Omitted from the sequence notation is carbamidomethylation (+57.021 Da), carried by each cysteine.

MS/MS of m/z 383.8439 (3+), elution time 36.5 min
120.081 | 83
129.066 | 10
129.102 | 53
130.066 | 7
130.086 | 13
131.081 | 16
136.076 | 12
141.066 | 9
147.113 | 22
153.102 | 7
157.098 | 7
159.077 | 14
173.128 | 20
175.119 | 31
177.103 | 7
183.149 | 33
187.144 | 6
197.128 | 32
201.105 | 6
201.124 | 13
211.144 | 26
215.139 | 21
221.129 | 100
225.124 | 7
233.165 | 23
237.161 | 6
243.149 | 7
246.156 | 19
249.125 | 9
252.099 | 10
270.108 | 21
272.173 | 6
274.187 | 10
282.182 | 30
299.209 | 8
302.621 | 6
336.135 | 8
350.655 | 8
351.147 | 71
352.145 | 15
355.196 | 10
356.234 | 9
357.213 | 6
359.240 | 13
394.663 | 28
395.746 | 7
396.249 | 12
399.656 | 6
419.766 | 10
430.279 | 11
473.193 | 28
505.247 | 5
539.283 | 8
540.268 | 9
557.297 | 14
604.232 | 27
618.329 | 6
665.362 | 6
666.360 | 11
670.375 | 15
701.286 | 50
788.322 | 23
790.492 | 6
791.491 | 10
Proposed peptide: TFLSPMHCR[Deamidated]
Certainty: 85%
Close rivals: another sequence or form - 15%
Molecular formula: C49H76N14O14S2 | Matched intensity: 39% | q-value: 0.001 | Protein: Complement C3 (LOC127354389, A0A8C4HN87) | Protein positions: 1559-1567 | Order not fixed by the main ion series: T1-F2, C8-R9
Fragment ions:
ion	m/z
y2	336.135
y3	473.193
y4	604.232
y4^2+	302.621
y5	701.286
y5^2+	351.147
y6	788.322
y6^2+	394.663
b2	249.125
y1-NH3	159.077
a2	221.129
F immonium	120.081

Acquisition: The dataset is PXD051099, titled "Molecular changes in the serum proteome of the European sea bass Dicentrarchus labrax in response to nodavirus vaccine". Organism(s): Dicentrarchus labrax. The sample: material: blood serum. Peptides were generated by digestion with trypsin. What were the spectra measured on? Orbitrap Exploris 480.